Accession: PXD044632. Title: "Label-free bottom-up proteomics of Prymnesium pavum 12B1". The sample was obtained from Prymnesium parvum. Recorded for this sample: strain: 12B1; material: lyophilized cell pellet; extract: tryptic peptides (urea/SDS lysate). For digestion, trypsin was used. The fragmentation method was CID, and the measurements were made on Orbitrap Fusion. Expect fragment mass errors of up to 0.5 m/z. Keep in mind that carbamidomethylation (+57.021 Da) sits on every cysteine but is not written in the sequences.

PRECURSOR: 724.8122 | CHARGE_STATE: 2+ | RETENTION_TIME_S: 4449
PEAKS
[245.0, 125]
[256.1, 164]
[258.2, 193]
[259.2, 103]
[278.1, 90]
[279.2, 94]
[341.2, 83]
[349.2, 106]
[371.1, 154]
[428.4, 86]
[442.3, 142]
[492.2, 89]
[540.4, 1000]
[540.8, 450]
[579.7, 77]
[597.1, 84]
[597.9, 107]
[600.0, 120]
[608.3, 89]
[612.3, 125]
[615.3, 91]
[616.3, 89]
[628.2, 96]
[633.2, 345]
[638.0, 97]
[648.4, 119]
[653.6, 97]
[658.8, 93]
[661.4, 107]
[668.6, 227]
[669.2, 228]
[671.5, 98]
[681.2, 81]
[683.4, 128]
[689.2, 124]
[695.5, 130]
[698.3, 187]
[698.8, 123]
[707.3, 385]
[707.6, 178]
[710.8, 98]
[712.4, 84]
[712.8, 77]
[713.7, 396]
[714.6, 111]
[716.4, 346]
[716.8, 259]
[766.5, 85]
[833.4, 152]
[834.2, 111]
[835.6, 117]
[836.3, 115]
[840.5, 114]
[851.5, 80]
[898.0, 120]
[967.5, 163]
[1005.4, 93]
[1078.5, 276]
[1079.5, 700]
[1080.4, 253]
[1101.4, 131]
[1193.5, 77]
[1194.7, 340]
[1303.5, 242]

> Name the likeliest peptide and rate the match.
(ac)-AAADPM(ox)PADMAAMK
Confidence in the match: confident

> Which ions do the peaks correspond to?
b3 256.1; y2 278.1; y3 349.2; b4 371.1; b6-H2O 597.1; b6 615.3; y12++ 633.2; y13++ 668.6; b7 712.4; y10 1078.5; y11 1193.5

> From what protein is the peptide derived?
Small ribosomal subunit protein uS10 domain-containing protein (AB1Y20_010731, A0AB34ITM2), residues 2 to 15.

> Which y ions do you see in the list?
y2, y3, y10, y11, y12 and y13.